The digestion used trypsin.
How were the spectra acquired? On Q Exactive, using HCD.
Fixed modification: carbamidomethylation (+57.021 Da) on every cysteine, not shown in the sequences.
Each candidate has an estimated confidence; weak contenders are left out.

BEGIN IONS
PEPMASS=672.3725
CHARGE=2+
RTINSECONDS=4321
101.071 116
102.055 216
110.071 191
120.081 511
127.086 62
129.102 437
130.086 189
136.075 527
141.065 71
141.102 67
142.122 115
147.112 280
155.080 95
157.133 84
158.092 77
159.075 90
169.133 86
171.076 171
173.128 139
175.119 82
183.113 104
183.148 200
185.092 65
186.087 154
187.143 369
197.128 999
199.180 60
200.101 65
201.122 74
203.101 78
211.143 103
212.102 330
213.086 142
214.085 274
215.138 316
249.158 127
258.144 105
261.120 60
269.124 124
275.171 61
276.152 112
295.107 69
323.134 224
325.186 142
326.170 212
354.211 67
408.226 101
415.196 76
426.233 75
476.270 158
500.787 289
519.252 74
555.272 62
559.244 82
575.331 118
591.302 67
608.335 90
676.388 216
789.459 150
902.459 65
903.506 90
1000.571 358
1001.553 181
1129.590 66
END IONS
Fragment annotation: 147.112 -> y1 +K | 276.152 -> y2 +E | 476.270 -> y4 +TV | 575.331 -> y5 +V | 676.388 -> y6 +T | 789.459 -> y7 +L | 903.506 -> y8 +N | 1000.571 -> y9 +P | 500.787 -> y9^2 | 1129.590 -> y10 +E | 215.138 -> b2 +IT | 555.272 -> b5 +EPN | 129.102 -> y1-H2O | 130.086 -> y1-NH3 | 258.144 -> y2-H2O | 197.128 -> b2-H2O | 326.170 -> b3-H2O | 187.143 -> a2 | 325.186 -> int. PNL | 426.233 -> int. PNLT | 102.055 -> E immonium
Sequence: ITEPNLTVTVEK
Confidence: secure, 99%
Mass error: -2.9 ppm
Share of listed intensity explained: 47%
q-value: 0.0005
Observed mass: 1342.730 Da